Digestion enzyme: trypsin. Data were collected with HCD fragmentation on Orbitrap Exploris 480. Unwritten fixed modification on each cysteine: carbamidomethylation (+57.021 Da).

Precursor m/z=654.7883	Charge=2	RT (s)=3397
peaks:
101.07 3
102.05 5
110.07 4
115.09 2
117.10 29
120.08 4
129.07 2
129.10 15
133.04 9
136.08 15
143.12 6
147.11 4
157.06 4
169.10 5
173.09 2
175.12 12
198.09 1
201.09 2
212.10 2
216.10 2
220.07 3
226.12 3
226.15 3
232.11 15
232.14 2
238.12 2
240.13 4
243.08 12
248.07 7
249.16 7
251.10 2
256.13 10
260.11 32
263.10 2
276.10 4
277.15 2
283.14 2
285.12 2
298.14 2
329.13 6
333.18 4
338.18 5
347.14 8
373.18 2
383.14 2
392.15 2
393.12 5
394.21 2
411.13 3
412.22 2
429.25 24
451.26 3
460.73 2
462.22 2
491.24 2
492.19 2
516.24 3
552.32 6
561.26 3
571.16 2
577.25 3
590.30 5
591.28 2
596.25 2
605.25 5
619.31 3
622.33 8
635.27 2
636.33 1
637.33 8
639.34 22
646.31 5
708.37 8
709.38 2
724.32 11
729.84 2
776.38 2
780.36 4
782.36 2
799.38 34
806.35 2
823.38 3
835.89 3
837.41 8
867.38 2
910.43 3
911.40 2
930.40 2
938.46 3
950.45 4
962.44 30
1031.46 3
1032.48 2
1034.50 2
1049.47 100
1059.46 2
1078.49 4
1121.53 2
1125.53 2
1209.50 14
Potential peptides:
1) VCSYCSTLYR (prob. 0.99)
Chemical formula: C55H85N15O18S2 | Precursor error: -1.4 ppm | Share of listed intensity explained: 53% | Backbone bonds with an ion: 8 of 9 | Measured neutral mass: 1307.562 Da | Order taken from the database: S6-T7
Ion assignments: 175.12 y1 | 338.18 y2 | 451.26 y3 | 639.34 y5 | 799.38 y6 | 962.44 y7 | 1049.47 y8 | 1209.50 y9 | 605.25 y9²⁺ | 260.11 b2 | 347.14 b3 | 1031.46 y8-H2O | 516.24 y8-H2O²⁺ | 596.25 y9-H2O²⁺ | 329.13 b3-H2O | 492.19 b4-H2O | 232.11 a2 | 220.07 int. CS-CO | 248.07 int. CS | 249.16 int. LY-CO | 251.10 int. SY | 277.15 int. LY | 393.12 int. CSY-H2O | 411.13 int. CSY | 571.16 int. CSYC | 133.04 immonium C(cam) | 136.08 immonium Y
Apparently also in the isolation window: GGPKPAEAETNSVFDEKDA (3+), giving 212.10 b3 | 333.18 y3 | 462.22 y4 | 577.25 y5 | 637.33 b7 | 708.37 b8 | 724.32 y6 | 823.38 y7 | 837.41 b9 | 938.46 b10